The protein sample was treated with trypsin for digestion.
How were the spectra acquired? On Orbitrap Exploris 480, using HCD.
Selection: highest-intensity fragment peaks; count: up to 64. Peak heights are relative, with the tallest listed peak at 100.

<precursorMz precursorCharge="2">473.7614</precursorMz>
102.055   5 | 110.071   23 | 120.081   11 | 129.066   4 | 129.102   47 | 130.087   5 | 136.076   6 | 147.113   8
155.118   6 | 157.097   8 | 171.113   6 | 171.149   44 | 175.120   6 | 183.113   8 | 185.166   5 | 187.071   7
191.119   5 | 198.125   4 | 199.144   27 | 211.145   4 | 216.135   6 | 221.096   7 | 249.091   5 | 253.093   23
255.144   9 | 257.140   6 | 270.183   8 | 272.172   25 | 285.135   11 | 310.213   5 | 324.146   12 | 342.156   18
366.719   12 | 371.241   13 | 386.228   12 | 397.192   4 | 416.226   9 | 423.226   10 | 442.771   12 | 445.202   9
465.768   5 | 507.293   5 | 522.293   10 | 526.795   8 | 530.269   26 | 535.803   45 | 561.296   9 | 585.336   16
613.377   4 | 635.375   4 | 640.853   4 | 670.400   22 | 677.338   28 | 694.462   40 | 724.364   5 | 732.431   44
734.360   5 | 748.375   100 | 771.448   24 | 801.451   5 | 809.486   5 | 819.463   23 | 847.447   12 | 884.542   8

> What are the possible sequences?
VVAFNGSPR 99%

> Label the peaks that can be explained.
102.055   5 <unknown> | 110.071   23 <unknown> | 120.081   11 <F immonium> | 129.066   4 <unknown> | 129.102   47 <unknown> | 130.087   5 <unknown> | 136.076   6 <unknown> | 147.113   8 <unknown>
155.118   6 <unknown> | 157.097   8 <unknown> | 171.113   6 <unknown> | 171.149   44 <a2> | 175.120   6 <y1> | 183.113   8 <unknown> | 185.166   5 <unknown> | 187.071   7 <unknown>
191.119   5 <unknown> | 198.125   4 <unknown> | 199.144   27 <b2> | 211.145   4 <unknown> | 216.135   6 <unknown> | 221.096   7 <unknown> | 249.091   5 <unknown> | 253.093   23 <unknown>
255.144   9 <y2-NH3> | 257.140   6 <unknown> | 270.183   8 <b3> | 272.172   25 <y2> | 285.135   11 <unknown> | 310.213   5 <unknown> | 324.146   12 <unknown> | 342.156   18 <unknown>
366.719   12 <unknown> | 371.241   13 <unknown> | 386.228   12 <unknown> | 397.192   4 <unknown> | 416.226   9 <y4> | 423.226   10 <unknown> | 442.771   12 <unknown> | 445.202   9 <unknown>
465.768   5 <unknown> | 507.293   5 <unknown> | 522.293   10 <unknown> | 526.795   8 <unknown> | 530.269   26 <y5> | 535.803   45 <unknown> | 561.296   9 <unknown> | 585.336   16 <unknown>
613.377   4 <unknown> | 635.375   4 <unknown> | 640.853   4 <unknown> | 670.400   22 <unknown> | 677.338   28 <y6> | 694.462   40 <unknown> | 724.364   5 <unknown> | 732.431   44 <unknown>
734.360   5 <unknown> | 748.375   100 <y7> | 771.448   24 <unknown> | 801.451   5 <unknown> | 809.486   5 <unknown> | 819.463   23 <unknown> | 847.447   12 <y8> | 884.542   8 <unknown>
Apparently also in the isolation window: KSPIVFEK (2+), giving y1 147.11, b2 216.14, y3 423.23, y4 522.29, y5 635.38, y6 732.43, b7 801.45, y7 819.46